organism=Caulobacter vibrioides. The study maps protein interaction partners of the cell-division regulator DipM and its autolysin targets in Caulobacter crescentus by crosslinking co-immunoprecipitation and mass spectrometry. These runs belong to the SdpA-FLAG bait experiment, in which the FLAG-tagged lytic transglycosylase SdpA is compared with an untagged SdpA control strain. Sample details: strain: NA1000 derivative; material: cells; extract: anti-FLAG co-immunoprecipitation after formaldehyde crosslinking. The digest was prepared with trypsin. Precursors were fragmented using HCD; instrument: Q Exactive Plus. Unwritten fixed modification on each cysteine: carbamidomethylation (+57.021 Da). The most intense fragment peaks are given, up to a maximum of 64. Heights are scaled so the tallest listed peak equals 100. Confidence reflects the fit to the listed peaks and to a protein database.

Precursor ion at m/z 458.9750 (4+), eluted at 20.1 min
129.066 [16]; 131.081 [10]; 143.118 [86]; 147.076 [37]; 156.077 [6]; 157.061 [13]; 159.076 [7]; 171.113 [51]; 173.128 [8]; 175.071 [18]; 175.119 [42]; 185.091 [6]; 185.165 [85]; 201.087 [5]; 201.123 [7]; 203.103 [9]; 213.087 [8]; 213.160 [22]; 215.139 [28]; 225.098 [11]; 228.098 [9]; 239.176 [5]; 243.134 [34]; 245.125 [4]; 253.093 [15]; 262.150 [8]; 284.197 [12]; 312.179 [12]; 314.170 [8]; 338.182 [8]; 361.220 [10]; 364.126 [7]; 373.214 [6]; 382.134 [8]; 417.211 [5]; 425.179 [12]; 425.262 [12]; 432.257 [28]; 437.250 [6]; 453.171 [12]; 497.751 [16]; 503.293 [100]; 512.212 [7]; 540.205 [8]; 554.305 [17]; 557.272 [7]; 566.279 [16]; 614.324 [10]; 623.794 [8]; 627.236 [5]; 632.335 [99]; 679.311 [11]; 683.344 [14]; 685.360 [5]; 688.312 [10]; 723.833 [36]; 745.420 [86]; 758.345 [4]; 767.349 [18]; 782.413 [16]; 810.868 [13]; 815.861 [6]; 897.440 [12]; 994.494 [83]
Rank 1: VLSSAEDHPDVEELHR
Assignment confidence: almost certain
Modified residues: none | Formula: C77H121N23O29 | Mass error: +0.5 ppm | Share of listed intensity explained: 37% | Bond coverage: 14 of 15 | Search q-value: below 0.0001 | Protein match: Ferric uptake regulation protein (fur, A0A0H3C2M1) | Residues: 25-40 | Taxon: Caulobacter vibrioides | Neutral mass: 1831.871 Da | Stretches of unproven order: V1-L2
Matched peaks:
175.119 → y1
312.179 → y2
425.262 → y3
554.305 → y4
683.344 → y5
782.413 → y6
897.440 → y7
994.494 → y8
497.751 → y8²⁺
566.279 → y9²⁺
623.794 → y10²⁺
688.312 → y11²⁺
723.833 → y12²⁺
767.349 → y13²⁺
810.868 → y14²⁺
213.160 → b2
557.272 → y9-H2O²⁺
679.311 → y11-H2O²⁺
758.345 → y13-H2O²⁺
185.165 → a2
364.126 → int EDH-H2O
382.134 → int EDH
453.171 → int AEDH
Probably co-isolated: AVIEAAVSR, 2+, precursor 458.27. Ions: b2 171.113, y2 262.150, b3 284.197, y3 361.220, y4 432.257, y5 503.293, y6 632.335, y7 745.420